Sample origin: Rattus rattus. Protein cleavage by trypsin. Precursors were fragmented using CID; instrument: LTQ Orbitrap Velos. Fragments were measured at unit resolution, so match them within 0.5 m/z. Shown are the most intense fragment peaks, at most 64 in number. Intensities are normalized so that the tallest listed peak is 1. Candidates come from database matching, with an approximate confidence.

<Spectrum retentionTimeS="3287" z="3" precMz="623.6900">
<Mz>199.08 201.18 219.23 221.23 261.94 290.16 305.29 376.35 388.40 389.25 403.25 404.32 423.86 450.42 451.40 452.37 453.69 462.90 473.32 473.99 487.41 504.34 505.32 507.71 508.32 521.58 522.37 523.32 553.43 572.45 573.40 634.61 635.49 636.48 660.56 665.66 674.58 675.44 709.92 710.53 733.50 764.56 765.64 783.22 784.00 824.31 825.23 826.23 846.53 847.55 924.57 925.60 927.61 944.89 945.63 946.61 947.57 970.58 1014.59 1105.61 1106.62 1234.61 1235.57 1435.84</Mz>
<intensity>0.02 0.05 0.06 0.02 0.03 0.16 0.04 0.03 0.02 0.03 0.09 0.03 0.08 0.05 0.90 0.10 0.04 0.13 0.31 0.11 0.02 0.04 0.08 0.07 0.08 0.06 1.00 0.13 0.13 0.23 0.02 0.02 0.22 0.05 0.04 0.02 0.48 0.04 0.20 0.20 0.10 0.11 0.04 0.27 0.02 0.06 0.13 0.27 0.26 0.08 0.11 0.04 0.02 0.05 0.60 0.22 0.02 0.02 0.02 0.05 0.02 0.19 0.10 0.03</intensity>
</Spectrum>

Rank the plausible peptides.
{"(itraq8)-AEIDLVC(cam)ELAK(itraq8)": 0.99}

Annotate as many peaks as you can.
261.94 y_2^2+; 376.35 b_1; 423.86 b_5^2+; 451.40 y_1; 452.37 y_1 isotope; 462.90 y_5^2+; 473.32 b_6^2+; 505.32 b_2; 522.37 y_2; 523.32 y_2 isotope; 553.43 b_7^2+; 635.49 y_3; 636.48 y_3 isotope; 674.58 b_9^2+; 709.92 b_10^2+; 733.50 b_4; 764.56 y_4; 765.64 y_4 isotope; 846.53 b_5; 847.55 b_5 isotope; 924.57 y_5; 925.60 y_5 isotope; 927.61 b_6-18; 945.63 b_6; 946.61 b_6 isotope; 1105.61 b_7; 1106.62 b_7 isotope; 1234.61 b_8; 1235.57 b_8 isotope

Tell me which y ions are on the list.
y1, y2, y3, y4 and y5.

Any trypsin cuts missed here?
No site was missed.

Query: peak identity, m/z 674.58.
The ion observed at m/z 674.58 is b_9^2+. It represents the first 9 residues (AEIDLVCEL), charge 2+.

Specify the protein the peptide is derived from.
Monofunctional C1-tetrahydrofolate synthase, mitochondrial (Mthfd1l, B2GUZ3, Rattus norvegicus), residues 807 to 817.